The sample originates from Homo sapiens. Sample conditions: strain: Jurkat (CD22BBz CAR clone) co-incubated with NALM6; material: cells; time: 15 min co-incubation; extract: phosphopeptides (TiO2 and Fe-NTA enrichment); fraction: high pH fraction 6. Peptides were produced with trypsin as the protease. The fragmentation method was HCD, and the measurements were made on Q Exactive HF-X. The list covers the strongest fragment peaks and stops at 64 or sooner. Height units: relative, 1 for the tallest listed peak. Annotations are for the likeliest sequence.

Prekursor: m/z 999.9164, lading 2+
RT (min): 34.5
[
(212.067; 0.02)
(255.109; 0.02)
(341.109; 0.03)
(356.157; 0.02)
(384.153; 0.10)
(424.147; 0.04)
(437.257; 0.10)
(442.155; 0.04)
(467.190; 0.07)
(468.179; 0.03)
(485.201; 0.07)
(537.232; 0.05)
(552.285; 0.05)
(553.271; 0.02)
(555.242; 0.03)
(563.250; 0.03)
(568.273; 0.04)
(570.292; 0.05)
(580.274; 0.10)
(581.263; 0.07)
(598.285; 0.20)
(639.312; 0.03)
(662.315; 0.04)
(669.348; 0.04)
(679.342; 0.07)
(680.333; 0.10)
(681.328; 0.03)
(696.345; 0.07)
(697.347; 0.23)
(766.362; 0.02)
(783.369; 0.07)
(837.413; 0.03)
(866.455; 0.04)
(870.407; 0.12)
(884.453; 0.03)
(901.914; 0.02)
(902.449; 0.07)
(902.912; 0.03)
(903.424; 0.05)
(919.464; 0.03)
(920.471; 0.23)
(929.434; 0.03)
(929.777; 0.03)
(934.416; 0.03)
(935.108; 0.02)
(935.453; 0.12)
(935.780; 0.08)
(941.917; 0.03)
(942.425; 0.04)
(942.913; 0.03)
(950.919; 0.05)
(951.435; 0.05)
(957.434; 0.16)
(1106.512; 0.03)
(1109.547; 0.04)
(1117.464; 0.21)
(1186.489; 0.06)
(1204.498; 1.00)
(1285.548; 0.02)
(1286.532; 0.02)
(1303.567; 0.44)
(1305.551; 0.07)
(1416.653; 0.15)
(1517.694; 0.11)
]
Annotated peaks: 437.257 [y3 +QQR(+6.02)], 552.285 [y4 +D], 639.312 [y5 +S], 696.345 [y6 +G], 783.369 [y7 +S], 870.407 [y8 +S], 957.434 [y9 +S], 1117.464 [y10 +C(+57.02)], 1204.498 [y11 +S], 1303.567 [y12 +V], 1416.653 [y13 +L], 1517.694 [y14 +T], 1186.489 [y11-H2O], 1285.548 [y12-H2O], 1286.532 [y12-NH3], 255.109 [b3-H3PO4], 384.153 [b4-H3PO4], 485.201 [b5-H3PO4], 598.285 [b6-H3PO4], 697.347 [b7-H3PO4], 950.919 [p-H3PO4^2+]
Suggested sequence: AS(+79.97)NETLVSC(+57.02)SSSGSDQQR(+6.02) - confident, 99%
Mods: phosphorylation on S2, carbamidomethylation on C9 and a heavy SILAC label on R18; Chemical formula: C66[13C]6H122N25O37PS; Backbone bonds with an ion: 12 of 17; Source protein: Spermatogenesis-associated protein 33 (SPATA33, Q96N06); Position in protein: 93-110; Observed mass: 1997.818 Da